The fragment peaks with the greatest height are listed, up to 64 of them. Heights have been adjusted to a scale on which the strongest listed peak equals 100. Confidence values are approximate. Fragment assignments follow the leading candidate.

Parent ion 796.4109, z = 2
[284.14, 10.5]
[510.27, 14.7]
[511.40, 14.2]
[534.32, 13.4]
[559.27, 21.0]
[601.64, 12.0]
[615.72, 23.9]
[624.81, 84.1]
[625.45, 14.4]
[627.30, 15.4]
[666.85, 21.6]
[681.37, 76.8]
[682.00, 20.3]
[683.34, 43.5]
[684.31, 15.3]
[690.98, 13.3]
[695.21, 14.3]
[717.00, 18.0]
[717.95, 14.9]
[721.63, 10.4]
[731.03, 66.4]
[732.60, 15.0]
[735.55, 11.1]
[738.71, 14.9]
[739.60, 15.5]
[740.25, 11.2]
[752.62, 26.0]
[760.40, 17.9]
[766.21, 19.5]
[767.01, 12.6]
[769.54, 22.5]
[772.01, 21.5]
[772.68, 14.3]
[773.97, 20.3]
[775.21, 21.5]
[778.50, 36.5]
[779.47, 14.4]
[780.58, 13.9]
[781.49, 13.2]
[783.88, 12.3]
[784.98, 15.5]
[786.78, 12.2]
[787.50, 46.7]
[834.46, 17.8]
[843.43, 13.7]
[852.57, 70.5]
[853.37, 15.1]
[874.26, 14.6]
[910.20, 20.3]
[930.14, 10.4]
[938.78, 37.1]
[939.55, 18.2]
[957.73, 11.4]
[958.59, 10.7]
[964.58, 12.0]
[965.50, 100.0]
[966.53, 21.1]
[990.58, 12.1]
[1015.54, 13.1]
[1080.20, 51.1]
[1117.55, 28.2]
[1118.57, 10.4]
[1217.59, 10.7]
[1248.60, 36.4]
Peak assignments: 965.50 [y9] | 1248.60 [y11] | 624.81 [y11 2+] | 681.37 [y12 2+] | 627.30 [b5] | 990.58 [b8] | 1217.59 [b10] | 843.43 [b7-H2O] | 731.03 [b13 2+ or y7] | 787.50 [precursor-H2O 2+] | 966.53 [y9 M+1]
Interpretation: TELPWPHEKVDGAL
Confidence: high
Share of listed intensity explained: 33% | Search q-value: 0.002 | Observed mass: 1590.807 Da | Residues whose order the peaks leave open: T1-E2, P4-W5, P6-E8, K9-V10, D11-L14

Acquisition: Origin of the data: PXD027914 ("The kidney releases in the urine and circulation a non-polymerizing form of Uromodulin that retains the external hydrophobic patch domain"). The biological source of the sample is Homo sapiens. The sample: method: Orbitrap Fusion Lumos, chymotrypsin digest, CID. Digested with chymotrypsin. Fragmentation was done with CID. Fragments were measured at unit resolution, so match them within 0.5 m/z.